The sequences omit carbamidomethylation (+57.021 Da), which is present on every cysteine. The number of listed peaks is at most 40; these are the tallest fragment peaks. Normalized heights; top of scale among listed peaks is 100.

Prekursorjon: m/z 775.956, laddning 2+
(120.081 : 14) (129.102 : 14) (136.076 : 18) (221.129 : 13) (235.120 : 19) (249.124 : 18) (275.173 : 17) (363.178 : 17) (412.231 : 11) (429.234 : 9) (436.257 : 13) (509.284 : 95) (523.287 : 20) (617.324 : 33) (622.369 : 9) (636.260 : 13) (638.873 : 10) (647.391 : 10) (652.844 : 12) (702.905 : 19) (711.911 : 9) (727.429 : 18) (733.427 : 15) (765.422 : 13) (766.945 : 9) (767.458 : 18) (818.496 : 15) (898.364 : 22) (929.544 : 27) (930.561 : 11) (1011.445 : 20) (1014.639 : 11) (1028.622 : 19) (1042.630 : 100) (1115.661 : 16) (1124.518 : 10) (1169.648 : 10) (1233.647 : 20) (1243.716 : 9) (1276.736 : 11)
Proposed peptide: PPIQSPLPVIPHQK
Match confidence: 99%
Monoisotopic mass: 1549.8980 Da; Matched intensity: 64%; Bonds covered: 10 of 13; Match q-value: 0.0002; Termini: one end was not made by the enzyme; Order not fixed by the main ion series: P2-I3, P6-L7, P8-V9
Interpreted peaks: y1-H2O at 129.102, internal PH at 235.120, y2 at 275.173, internal PHQ at 363.178, y3 at 412.231, b4 at 436.257, y4 at 509.284, b5 at 523.287, y5 at 622.369, b12²⁺ at 638.873, b13²⁺ at 702.905, y13²⁺ at 727.429, b7 at 733.427, precursor-H2O²⁺ at 766.945, y7 at 818.496, b9 at 929.544, a10 at 1014.639, y9 at 1028.622, b10 at 1042.630, y10 at 1115.661, y11 at 1243.716, b12 at 1276.736

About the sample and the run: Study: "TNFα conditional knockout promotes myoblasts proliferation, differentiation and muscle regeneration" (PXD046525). The sample is from Mus musculus. The sample: material: primary myoblasts; genotype: floxed control (Tnf flox); time: 2 days differentiation; extract: cytoplasmic protein fraction. The protease used was trypsin. The instrument was Orbitrap Exploris 480, and the fragmentation method was HCD.